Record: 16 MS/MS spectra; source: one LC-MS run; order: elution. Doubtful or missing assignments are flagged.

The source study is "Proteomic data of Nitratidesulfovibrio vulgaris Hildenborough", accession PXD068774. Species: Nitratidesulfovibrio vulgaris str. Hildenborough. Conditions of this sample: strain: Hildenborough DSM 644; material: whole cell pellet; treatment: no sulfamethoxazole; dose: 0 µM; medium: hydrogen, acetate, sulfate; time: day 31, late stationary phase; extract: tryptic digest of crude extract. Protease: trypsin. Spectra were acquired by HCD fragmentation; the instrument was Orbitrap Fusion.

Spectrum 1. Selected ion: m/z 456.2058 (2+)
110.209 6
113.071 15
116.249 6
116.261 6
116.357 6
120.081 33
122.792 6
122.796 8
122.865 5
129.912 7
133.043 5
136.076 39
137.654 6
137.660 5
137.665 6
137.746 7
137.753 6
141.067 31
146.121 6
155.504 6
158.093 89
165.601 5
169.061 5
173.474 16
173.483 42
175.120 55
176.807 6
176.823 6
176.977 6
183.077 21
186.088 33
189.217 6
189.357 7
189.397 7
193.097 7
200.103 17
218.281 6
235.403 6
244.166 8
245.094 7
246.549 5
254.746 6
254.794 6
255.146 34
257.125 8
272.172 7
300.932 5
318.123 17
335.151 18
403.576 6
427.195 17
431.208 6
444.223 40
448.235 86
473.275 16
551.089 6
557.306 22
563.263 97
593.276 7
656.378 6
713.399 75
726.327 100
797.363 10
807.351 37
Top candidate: NAYDLC(cam)R (prob. 0.99)
PTMs: carbamidomethylation on C6
Formula: C37H58N12O13S
Share of listed intensity explained: 47%
Cleavages seen: 6 of 6
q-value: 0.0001
Taxon: Nitratidesulfovibrio vulgaris
Marked peaks: 133.043 [imm C(cam)]; 136.076 [imm Y]; 158.093 [a2]; 169.061 [b2-NH3]; 175.120 [y1]; 186.088 [b2]; 318.123 [y2-NH3]; 335.151 [y2]; 431.208 [y3-NH3]; 448.235 [y3]; 563.263 [y4]; 726.327 [y5]; 797.363 [y6]
Probable co-eluting peptide: AQGVLPGDR, 2+, precursor 456.75. Ions: 200.103 [b2]; 257.125 [b3]; 444.223 [y4]; 557.306 [y5]; 656.378 [y6]; 713.399 [y7]

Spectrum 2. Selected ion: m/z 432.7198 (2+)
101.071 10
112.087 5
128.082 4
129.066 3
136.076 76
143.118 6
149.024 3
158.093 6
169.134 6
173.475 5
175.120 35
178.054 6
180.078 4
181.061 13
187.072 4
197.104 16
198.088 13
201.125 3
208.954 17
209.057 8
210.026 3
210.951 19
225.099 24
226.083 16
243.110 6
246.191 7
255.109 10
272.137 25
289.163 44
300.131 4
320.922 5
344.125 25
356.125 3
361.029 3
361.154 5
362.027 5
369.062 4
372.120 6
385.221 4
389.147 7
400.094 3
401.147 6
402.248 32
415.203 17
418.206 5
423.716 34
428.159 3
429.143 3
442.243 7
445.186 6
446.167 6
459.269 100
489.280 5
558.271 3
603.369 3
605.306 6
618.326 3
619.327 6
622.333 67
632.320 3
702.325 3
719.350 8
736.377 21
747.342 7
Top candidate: QNYGINR (prob. 0.99)
PTMs: none
Formula: C36H57N13O12
Share of listed intensity explained: 66%
Cleavages seen: 6 of 6
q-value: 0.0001
Taxon: Nitratidesulfovibrio vulgaris
Marked peaks: 101.071 [a1]; 112.087 [imm R-NH3]; 136.076 [imm Y]; 158.093 [y1-NH3]; 175.120 [y1]; 225.099 [b2-H2O]; 226.083 [b2-NH3]; 243.110 [b2]; 272.137 [y2-NH3]; 289.163 [y2]; 385.221 [y3-NH3]; 389.147 [b3-NH3]; 402.248 [y3]; 423.716 [prec-H2O(2+)]; 442.243 [y4-NH3]; 445.186 [b4-H2O]; 446.167 [b4-NH3]; 459.269 [y4]; 558.271 [b5-H2O]; 605.306 [y5-NH3]; 622.333 [y5]; 719.350 [y6-NH3]; 736.377 [y6]

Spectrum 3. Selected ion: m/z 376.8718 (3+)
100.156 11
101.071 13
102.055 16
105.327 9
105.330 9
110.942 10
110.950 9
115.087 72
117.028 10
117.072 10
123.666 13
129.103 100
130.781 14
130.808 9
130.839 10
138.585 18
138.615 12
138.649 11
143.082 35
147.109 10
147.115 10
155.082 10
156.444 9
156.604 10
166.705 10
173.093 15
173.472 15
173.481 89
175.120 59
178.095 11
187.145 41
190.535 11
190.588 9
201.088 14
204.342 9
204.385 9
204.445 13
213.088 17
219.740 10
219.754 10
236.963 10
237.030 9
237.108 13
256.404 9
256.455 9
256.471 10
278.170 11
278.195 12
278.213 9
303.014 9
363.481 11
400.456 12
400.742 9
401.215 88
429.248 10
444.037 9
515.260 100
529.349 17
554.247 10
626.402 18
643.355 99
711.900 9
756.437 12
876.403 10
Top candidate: AAETIKNPER (prob. 0.99)
PTMs: none
Formula: C47H81N15O17
Share of listed intensity explained: 38%
Cleavages seen: 7 of 9
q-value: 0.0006
Taxon: Nitratidesulfovibrio vulgaris
Marked peaks: 102.055 [imm E]; 115.087 [a2]; 143.082 [b2]; 175.120 [y1]; 401.215 [y3]; 429.248 [y7(2+)]; 515.260 [y4]; 643.355 [y5]; 756.437 [y6]

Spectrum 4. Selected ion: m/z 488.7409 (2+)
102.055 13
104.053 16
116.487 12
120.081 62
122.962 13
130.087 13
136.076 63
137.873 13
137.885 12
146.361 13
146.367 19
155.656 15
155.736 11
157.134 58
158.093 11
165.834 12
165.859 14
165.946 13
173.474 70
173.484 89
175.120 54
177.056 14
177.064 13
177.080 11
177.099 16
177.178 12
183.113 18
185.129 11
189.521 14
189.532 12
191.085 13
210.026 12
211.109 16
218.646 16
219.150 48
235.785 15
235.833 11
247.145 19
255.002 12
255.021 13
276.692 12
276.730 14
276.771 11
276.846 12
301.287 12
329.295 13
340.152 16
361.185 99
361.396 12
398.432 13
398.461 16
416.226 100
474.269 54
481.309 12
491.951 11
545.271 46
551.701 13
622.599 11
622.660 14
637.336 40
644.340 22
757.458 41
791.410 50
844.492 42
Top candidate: (pyro)-QVEYLGER (prob. 0.99)
PTMs: cyclisation to pyroglutamate on the N-terminus
Formula: C43H65N11O15
Share of listed intensity explained: 24%
Cleavages seen: 5 of 7
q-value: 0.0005
Taxon: Nitratidesulfovibrio vulgaris
Marked peaks: 102.055 [imm E]; 136.076 [imm Y]; 158.093 [y1-NH3]; 175.120 [y1]; 183.113 [a2]; 211.109 [b2]; 340.152 [b3]; 361.185 [y3]; 474.269 [y4]; 637.336 [y5]

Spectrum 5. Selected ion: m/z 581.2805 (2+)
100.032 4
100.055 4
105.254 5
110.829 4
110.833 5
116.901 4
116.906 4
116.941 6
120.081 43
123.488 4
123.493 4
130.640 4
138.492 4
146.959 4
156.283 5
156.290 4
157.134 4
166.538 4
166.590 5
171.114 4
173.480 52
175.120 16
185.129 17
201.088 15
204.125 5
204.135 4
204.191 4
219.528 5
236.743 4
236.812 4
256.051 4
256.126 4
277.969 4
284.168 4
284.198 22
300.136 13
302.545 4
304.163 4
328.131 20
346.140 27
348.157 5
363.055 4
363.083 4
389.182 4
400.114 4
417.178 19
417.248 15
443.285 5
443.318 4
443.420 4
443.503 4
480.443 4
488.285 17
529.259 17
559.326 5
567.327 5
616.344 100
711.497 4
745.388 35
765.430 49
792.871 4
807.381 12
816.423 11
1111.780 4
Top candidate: (pyro)-QSFAEGAALER (prob. 0.99)
PTMs: cyclisation to pyroglutamate on the N-terminus
Formula: C50H76N14O18
Share of listed intensity explained: 51%
Cleavages seen: 8 of 10
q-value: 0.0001
Taxon: Nitratidesulfovibrio vulgaris
Marked peaks: 120.081 [imm F]; 157.134 [AL-CO internal]; 175.120 [y1]; 185.129 [AL internal]; 201.088 [AE internal]; 304.163 [y2]; 328.131 [b3-H2O]; 346.140 [b3]; 348.157 [FAE internal]; 389.182 [a4]; 417.178 [b4]; 417.248 [y3]; 488.285 [y4]; 559.326 [y5]; 616.344 [y6]; 745.388 [y7]; 816.423 [y8]

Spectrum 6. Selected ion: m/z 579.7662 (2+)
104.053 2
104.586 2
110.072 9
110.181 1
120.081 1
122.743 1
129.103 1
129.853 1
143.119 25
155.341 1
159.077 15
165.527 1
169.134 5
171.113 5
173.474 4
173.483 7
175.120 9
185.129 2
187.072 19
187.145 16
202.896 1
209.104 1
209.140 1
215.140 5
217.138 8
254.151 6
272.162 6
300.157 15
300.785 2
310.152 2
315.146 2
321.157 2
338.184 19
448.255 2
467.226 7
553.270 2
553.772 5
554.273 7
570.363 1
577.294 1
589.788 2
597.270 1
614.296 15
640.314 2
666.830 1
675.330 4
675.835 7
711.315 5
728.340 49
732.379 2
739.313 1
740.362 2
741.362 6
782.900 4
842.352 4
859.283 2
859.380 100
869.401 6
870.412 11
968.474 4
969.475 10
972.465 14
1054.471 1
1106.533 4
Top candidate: DAIMNFEYR (prob. 0.99)
PTMs: none
Formula: C51H75N13O16S
Share of listed intensity explained: 59%
Cleavages seen: 7 of 8
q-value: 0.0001
Taxon: Nitratidesulfovibrio vulgaris
Marked peaks: 104.053 [imm M]; 120.081 [imm F]; 159.077 [a2]; 175.120 [y1]; 185.129 [AI internal]; 187.072 [b2]; 272.162 [a3]; 300.157 [b3]; 321.157 [y2-NH3]; 338.184 [y2]; 467.226 [y3]; 597.270 [y4-NH3]; 614.296 [y4]; 711.315 [y5-NH3]; 728.340 [y5]; 842.352 [y6-NH3]; 859.380 [y6]; 972.465 [y7]
Probable co-eluting peptide: GITIATAHVEYETATR, 3+, precursor 578.30. Ions: 171.113 [b2]; 448.255 [y4]; 577.294 [y5]; 740.362 [y6]; 869.401 [y7]; 968.474 [y8]

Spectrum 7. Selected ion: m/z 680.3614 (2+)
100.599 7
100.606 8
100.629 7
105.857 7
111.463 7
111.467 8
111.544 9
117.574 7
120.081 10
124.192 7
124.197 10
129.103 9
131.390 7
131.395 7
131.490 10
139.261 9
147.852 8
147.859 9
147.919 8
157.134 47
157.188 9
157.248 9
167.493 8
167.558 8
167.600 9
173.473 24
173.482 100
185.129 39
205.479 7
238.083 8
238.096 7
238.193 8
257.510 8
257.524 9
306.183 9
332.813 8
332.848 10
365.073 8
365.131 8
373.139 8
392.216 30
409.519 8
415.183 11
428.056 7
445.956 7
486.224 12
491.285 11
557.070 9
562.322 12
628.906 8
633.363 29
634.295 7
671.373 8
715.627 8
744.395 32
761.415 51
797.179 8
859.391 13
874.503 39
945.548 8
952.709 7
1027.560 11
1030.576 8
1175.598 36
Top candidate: ALDDAIQAAVTGSK (prob. 0.99)
PTMs: none
Formula: C57H98N16O22
Share of listed intensity explained: 41%
Cleavages seen: 8 of 13
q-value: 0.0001
Taxon: Nitratidesulfovibrio vulgaris
Marked peaks: 129.103 [y1-H2O]; 157.134 [a2]; 185.129 [b2]; 392.216 [y4]; 415.183 [b4]; 486.224 [b5]; 491.285 [y5]; 562.322 [y6]; 633.363 [y7]; 744.395 [y8-NH3]; 761.415 [y8]; 874.503 [y9]; 945.548 [y10]; 1175.598 [y12]

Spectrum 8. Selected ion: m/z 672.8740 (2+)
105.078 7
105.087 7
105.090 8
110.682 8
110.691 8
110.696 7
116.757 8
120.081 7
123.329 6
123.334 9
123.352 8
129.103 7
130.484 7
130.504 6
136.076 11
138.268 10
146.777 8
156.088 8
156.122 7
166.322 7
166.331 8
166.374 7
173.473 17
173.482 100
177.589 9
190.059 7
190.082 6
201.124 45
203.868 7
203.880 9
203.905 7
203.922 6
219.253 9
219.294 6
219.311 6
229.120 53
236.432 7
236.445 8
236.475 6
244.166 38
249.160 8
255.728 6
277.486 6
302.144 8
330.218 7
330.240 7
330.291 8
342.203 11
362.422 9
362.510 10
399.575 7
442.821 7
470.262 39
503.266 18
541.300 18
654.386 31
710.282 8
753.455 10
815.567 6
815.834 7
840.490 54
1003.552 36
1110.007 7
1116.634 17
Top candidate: VELQAKVDSLDK (prob. 0.90)
PTMs: none
Formula: C58H101N15O21
Share of listed intensity explained: 26%
Cleavages seen: 4 of 11
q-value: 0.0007
Marked peaks: 129.103 [y1-H2O]; 201.124 [a2]; 229.120 [b2]; 342.203 [b3]; 470.262 [b4]; 541.300 [b5]; 1003.552 [y9]; 1116.634 [y10]

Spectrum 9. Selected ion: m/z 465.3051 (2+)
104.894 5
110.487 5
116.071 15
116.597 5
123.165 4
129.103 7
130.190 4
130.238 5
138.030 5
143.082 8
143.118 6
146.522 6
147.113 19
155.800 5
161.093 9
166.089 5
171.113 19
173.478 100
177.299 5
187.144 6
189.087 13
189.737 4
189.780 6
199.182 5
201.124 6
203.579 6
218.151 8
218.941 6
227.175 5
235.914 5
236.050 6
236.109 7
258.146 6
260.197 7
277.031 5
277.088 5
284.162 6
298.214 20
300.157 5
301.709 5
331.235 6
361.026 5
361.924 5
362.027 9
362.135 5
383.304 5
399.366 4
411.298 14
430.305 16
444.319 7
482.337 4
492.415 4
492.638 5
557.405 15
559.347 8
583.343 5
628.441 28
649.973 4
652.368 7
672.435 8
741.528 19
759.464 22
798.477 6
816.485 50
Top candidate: STLALLLAK (prob. 0.99)
PTMs: none
Formula: C43H80N10O12
Share of listed intensity explained: 28%
Cleavages seen: 7 of 8
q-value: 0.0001
Taxon: Nitratidesulfovibrio vulgaris
Marked peaks: 129.103 [y1-H2O]; 147.113 [y1]; 161.093 [a2]; 189.087 [b2]; 201.124 [y2-NH3]; 218.151 [y2]; 284.162 [b3-H2O]; 298.214 [LAL internal]; 331.235 [y3]; 411.298 [LALL internal]; 444.319 [y4]; 557.405 [y5]; 628.441 [y6]; 741.528 [y7]
Probable co-eluting peptide: LGSLEGILK, 2+, precursor 465.29. Ions: 171.113 [b2]; 258.146 [b3]; 260.197 [y2]; 430.305 [y4]; 559.347 [y5]; 672.435 [y6]; 759.464 [y7]; 816.485 [y8]

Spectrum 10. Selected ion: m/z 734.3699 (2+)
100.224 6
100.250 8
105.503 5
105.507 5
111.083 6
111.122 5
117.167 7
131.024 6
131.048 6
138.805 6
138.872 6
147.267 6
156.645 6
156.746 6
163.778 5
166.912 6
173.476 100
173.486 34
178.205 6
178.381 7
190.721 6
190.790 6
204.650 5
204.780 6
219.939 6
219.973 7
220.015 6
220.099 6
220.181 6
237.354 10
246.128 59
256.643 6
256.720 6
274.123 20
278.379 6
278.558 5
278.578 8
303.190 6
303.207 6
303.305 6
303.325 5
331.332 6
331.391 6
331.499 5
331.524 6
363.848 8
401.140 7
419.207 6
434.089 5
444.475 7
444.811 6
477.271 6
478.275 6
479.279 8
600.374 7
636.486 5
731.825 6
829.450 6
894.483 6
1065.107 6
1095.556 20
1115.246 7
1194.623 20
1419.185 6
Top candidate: C(cam)IVNSYMGLSPVK (prob. 0.90)
PTMs: carbamidomethylation on C1
Formula: C64H106N16O19S2
Share of listed intensity explained: 22%
Cleavages seen: 4 of 12
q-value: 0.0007
Taxon: Nitratidesulfovibrio vulgaris
Marked peaks: 246.128 [a2]; 274.123 [b2]; 600.374 [y6]; 894.483 [y8]; 1095.556 [y10]; 1194.623 [y11]

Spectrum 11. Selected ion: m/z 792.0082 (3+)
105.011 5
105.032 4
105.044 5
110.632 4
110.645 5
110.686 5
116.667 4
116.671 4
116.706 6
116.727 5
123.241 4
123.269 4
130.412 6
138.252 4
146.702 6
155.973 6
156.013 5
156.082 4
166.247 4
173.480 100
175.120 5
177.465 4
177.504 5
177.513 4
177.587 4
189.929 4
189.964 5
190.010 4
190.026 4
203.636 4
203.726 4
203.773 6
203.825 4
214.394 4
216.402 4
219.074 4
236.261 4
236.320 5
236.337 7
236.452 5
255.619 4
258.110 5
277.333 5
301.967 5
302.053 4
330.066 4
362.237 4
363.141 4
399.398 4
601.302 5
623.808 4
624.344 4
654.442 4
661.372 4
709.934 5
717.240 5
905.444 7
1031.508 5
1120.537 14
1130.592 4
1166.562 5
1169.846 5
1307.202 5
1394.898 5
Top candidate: EQTFC(cam)C(cam)GGGSGLNTDEIMELR (prob. 0.90)
PTMs: carbamidomethylation on C5 and carbamidomethylation on C6
Formula: C95H152N28O37S3
Share of listed intensity explained: 9%
Cleavages seen: 5 of 20
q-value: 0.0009
Taxon: Nitratidesulfovibrio vulgaris
Marked peaks: 175.120 [y1]; 258.110 [b2]; 661.372 [y5]; 905.444 [y7]; 1120.537 [y9]

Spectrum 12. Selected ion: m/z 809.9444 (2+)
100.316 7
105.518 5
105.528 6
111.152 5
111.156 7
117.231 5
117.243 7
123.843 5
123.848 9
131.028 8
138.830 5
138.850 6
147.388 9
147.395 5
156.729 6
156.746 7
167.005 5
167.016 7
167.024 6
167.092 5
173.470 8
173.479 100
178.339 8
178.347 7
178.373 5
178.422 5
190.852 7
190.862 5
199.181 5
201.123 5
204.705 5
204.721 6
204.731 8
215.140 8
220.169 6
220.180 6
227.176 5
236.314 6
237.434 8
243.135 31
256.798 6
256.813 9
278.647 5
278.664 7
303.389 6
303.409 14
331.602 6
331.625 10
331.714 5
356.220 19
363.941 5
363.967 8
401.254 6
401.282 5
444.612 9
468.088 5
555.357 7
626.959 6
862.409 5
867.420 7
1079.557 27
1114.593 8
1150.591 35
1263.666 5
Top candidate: LELIASENFVSAAVR (prob. 0.90)
PTMs: none
Formula: C72H119N19O23
Share of listed intensity explained: 21%
Cleavages seen: 4 of 14
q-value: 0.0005
Taxon: Nitratidesulfovibrio vulgaris
Marked peaks: 215.140 [a2]; 243.135 [b2]; 356.220 [b3]; 1079.557 [y10]; 1150.591 [y11]; 1263.666 [y12]

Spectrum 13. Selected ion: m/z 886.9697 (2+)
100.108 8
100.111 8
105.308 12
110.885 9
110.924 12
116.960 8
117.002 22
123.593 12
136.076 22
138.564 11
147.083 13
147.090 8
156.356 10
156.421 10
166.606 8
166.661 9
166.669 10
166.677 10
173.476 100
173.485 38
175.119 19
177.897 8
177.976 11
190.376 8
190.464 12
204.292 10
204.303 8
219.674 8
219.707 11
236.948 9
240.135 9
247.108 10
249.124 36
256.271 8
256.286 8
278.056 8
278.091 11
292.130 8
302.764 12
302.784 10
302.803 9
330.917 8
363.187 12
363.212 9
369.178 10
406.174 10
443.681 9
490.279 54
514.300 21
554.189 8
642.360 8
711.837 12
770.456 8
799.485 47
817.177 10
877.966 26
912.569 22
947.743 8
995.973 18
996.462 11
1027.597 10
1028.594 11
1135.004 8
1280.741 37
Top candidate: QYNSPGVDLPVIPFAR (prob. 0.98)
PTMs: none
Formula: C82H125N21O23
Share of listed intensity explained: 31%
Cleavages seen: 8 of 15
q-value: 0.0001
Taxon: Nitratidesulfovibrio vulgaris
Marked peaks: 136.076 [imm Y]; 175.119 [y1]; 292.130 [b2]; 369.178 [PGVD internal]; 406.174 [b3]; 490.279 [y4]; 514.300 [y9(2+)]; 799.485 [y7]; 877.966 [prec-H2O(2+)]; 912.569 [y8]; 1027.597 [y9]; 1028.594 [y9 iso1]; 1280.741 [y12]

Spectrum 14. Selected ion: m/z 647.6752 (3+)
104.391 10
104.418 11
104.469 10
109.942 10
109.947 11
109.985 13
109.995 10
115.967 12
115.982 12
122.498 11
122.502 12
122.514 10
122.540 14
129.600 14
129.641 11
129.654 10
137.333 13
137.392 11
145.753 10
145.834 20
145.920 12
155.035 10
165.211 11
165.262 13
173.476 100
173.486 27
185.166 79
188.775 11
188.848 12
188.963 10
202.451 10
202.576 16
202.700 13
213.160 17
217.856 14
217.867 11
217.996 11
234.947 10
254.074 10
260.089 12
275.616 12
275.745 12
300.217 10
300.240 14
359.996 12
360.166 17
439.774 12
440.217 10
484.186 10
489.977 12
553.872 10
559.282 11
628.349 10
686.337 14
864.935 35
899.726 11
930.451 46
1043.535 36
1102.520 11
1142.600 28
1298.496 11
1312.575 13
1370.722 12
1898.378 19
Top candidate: LVSDGVDIVLGHIC(cam)SGATK (prob. 0.90)
PTMs: carbamidomethylation on C14
Formula: C83H141N23O28S
Share of listed intensity explained: 28%
Cleavages seen: 6 of 18
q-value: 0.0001
Taxon: Nitratidesulfovibrio vulgaris
Marked peaks: 185.166 [a2]; 213.160 [b2]; 260.089 [SDG internal]; 628.349 [y12(2+)]; 686.337 [b7]; 864.935 [y17(2+)]; 930.451 [y9]; 1043.535 [y10]; 1142.600 [y11]; 1370.722 [y13]

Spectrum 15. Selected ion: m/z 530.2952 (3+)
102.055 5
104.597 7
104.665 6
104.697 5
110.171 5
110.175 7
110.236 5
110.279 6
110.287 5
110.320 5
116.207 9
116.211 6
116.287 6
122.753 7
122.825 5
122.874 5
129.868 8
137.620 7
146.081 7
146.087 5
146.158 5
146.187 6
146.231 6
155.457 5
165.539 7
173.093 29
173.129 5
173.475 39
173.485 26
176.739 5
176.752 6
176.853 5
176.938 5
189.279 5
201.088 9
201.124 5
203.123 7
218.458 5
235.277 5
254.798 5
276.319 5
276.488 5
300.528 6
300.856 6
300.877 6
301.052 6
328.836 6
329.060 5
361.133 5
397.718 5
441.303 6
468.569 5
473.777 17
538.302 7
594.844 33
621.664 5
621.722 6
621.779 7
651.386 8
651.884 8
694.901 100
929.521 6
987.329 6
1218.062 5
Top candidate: AESLLEPYREILR (prob. 0.90)
PTMs: none
Formula: C71H117N19O22
Share of listed intensity explained: 38%
Cleavages seen: 5 of 12
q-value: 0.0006
Taxon: Nitratidesulfovibrio vulgaris
Marked peaks: 102.055 [imm E]; 173.093 [a2]; 201.088 [b2]; 473.777 [y7(2+)]; 538.302 [y8(2+)]; 594.844 [y9(2+)]; 651.386 [y10(2+)]; 651.884 [y10(2+) iso1]; 694.901 [y11(2+)]; 929.521 [y7-NH3]

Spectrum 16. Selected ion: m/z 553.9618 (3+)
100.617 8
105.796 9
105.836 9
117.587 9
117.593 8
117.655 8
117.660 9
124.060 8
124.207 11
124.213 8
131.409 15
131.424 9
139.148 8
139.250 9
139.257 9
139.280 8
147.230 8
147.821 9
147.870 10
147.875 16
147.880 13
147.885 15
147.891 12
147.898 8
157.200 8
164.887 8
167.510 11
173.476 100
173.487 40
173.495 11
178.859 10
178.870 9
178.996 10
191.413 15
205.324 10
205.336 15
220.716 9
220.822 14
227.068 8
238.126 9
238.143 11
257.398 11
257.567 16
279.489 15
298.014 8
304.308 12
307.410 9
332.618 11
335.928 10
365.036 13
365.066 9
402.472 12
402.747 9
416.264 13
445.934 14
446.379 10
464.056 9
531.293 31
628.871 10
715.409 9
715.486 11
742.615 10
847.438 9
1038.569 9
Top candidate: LGFGLAAEADAIDAAVR (prob. 0.60)
Marked peaks: 416.264 [y4]; 531.293 [y5]; 715.409 [y7]